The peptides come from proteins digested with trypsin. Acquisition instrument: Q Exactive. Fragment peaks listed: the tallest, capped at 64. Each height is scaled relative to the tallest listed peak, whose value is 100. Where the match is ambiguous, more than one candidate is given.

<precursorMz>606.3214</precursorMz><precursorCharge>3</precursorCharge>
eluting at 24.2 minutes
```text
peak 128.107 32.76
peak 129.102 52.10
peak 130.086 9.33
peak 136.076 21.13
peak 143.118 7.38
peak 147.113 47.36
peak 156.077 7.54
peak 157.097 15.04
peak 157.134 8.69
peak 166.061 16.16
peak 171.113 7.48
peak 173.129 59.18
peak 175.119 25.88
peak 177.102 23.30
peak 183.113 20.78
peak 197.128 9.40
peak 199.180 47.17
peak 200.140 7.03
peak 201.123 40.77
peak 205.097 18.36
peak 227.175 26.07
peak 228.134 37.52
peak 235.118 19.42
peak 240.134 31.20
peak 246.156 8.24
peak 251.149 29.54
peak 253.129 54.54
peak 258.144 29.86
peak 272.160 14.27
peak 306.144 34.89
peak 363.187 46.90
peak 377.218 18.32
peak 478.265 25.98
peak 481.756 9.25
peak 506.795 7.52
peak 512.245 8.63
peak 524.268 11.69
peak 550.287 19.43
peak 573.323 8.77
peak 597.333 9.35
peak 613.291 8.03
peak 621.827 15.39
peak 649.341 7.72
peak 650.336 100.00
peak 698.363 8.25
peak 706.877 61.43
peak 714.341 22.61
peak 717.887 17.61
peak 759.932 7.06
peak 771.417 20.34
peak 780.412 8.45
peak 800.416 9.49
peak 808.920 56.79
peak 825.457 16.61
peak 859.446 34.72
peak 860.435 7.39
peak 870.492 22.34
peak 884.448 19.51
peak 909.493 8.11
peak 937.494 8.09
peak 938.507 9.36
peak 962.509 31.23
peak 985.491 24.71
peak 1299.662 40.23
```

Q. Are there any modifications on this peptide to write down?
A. Nope.

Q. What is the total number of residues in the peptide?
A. Residues: 18.

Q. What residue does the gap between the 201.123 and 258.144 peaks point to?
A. Delta = 57.021; match: glycine (G) (residue mass 57.021).

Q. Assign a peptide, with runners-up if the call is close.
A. {"VTGFLGGSGNRPTPISEK": "secure"}

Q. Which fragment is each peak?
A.
- y13 2+, 650.336
- y14 2+, 706.877
- a2, 173.129
- y16 2+, 808.920
- y1-H2O, 129.102
- y1, 147.113
- y3, 363.187
- b2, 201.123
- y13, 1299.662
- int. LGG, 228.134
- int. TGF, 306.144
- y17 2+, 859.446
- b3-H2O, 240.134
- b3, 258.144
- int. GF-CO, 177.102
- b2-H2O, 183.113
- y7, 771.417
- int. GF, 205.097
- y12 2+, 621.827
- y16-NH3 2+, 800.416
- y1-NH3, 130.086
- y5, 573.323
- y15 2+, 780.412
- y14-NH3 2+, 698.363
- int. LG, 171.113
- int. LG-CO, 143.118

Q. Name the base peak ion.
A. The ion observed at m/z 650.336 is y13 2+. It represents the last 13 residues (GGSGNRPTPISEK), charge 2+.